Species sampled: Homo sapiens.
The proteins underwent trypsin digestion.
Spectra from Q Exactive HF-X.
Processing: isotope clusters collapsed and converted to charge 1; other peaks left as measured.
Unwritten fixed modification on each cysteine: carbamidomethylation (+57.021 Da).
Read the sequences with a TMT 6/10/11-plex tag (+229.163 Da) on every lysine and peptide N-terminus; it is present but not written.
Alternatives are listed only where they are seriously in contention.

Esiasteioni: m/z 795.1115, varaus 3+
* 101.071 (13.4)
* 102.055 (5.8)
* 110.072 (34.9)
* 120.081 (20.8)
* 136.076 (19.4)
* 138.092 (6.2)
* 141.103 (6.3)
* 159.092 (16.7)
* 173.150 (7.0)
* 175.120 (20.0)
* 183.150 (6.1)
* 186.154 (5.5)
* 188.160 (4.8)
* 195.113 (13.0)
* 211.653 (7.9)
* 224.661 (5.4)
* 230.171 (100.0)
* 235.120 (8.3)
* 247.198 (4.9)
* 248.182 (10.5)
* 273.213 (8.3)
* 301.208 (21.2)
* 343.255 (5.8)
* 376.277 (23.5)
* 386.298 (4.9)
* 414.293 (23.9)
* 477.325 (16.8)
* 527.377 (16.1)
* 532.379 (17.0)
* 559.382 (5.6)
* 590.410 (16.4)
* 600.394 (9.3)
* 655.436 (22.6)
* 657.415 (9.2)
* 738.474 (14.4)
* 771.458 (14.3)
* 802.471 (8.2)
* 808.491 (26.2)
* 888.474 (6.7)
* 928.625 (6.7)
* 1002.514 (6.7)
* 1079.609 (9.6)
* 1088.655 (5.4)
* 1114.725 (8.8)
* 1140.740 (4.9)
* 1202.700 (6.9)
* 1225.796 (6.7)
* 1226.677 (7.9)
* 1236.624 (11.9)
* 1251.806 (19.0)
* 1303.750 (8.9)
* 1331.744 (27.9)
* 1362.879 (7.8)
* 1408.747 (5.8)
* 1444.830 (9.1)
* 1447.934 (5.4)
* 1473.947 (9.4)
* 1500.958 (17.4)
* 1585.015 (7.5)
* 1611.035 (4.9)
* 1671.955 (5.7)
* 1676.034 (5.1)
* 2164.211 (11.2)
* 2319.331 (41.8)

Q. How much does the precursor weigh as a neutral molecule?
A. Neutral mass = 3 × (m/z − 1.00728) = 2382.313 Da.

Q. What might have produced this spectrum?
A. ALLQM[Oxidation]VQQFGVDFEKR (0.99)

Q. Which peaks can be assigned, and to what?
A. 101.071: Imm-Q, 102.055: Imm-E, 120.081: Imm-F, 175.120: y1, 230.171: whole tag, 273.213: a1, 301.208: b1, 386.298: a2, 414.293: b2, 527.377: b3, 532.379: y2, 655.436: b4, 738.474: b5-CH4SO, 802.471: b5, 808.491: y4, 1079.609: y7, 1226.677: y8